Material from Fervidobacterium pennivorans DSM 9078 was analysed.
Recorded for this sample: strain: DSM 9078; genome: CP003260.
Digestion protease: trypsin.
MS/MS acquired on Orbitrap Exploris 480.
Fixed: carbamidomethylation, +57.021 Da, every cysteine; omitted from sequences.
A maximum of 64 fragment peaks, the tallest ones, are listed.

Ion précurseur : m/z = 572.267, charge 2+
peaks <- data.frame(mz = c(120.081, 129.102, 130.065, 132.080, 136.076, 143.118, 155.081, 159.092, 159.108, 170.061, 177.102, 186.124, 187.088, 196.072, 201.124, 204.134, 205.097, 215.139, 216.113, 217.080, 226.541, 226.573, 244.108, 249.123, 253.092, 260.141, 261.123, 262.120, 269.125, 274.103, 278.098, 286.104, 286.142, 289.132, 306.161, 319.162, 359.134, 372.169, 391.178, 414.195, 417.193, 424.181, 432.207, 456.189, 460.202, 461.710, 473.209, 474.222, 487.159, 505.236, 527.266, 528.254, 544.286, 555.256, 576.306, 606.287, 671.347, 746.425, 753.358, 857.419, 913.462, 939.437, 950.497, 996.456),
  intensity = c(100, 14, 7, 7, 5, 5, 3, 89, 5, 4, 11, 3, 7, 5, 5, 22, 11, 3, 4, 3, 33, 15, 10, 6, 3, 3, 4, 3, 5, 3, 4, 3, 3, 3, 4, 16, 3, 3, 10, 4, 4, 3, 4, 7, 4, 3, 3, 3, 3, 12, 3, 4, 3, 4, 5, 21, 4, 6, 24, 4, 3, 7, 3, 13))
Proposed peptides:
1. FGWFTWDGK | 0.99
PTMs: none | Elemental formula: C58H70N12O13 | Calculated mass: 1142.5185 Da | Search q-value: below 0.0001 | Source protein: Carbohydrate ABC transporter substrate-binding protein, CUT1 family (Ferpe_0815, H9UBN8) | Location: 192-200 | Species: Fervidobacterium pennivorans | Order not shown by the fragments: G8-K9
Fragment matches:
imm. F: 120.08
y1-H2O: 129.10
imm. W: 159.09
a2: 177.10
y2-H2O: 186.12
b2-H2O: 187.09
y2: 204.13
b2: 205.10
internal-GW-CO: 216.11
internal-GW: 244.11
internal-FT: 249.12
y3: 319.16
internal-WDG: 359.13
b3: 391.18
y7-NH3++: 461.71
y4: 505.24
y5: 606.29
y6: 753.36
y7: 939.44
y8: 996.46